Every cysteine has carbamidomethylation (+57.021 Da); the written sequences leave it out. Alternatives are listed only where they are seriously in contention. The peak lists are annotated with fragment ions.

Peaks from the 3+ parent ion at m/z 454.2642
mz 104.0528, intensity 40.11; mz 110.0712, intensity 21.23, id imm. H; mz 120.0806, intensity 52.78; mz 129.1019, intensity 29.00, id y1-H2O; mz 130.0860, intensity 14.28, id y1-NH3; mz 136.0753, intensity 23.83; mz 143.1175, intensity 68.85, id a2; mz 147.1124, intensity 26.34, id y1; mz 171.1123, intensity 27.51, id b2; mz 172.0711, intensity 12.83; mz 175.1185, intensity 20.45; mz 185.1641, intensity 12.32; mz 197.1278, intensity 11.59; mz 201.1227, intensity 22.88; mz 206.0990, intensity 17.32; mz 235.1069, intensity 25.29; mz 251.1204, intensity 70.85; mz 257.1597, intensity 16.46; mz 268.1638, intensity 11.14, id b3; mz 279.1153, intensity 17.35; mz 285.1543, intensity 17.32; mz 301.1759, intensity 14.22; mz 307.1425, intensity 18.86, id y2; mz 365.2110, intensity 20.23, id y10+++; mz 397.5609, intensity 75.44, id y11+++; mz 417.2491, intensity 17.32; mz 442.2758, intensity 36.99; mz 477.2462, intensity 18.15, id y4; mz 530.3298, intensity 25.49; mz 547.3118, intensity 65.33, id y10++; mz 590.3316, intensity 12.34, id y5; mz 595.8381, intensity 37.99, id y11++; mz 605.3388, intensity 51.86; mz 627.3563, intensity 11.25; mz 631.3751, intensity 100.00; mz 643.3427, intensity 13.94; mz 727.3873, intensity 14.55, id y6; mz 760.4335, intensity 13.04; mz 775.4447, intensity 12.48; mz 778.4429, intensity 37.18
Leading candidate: AVPPGLVHLGICK
Confidence in the match: secure
Modified residues: only the fixed ones
Chemical formula: C62H105N17O15S
Explained intensity: 40%
Backbone bonds with an ion: 7 of 12
Neutral mass: 1359.771 Da
Order not shown by the fragments: A1-V2, P4-V7, G10-I11

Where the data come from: organism=Homo sapiens. Recorded for this sample: material: primary fallopian tube epithelial cells. Proteins were proteolysed with trypsin. Fragmentation type: HCD.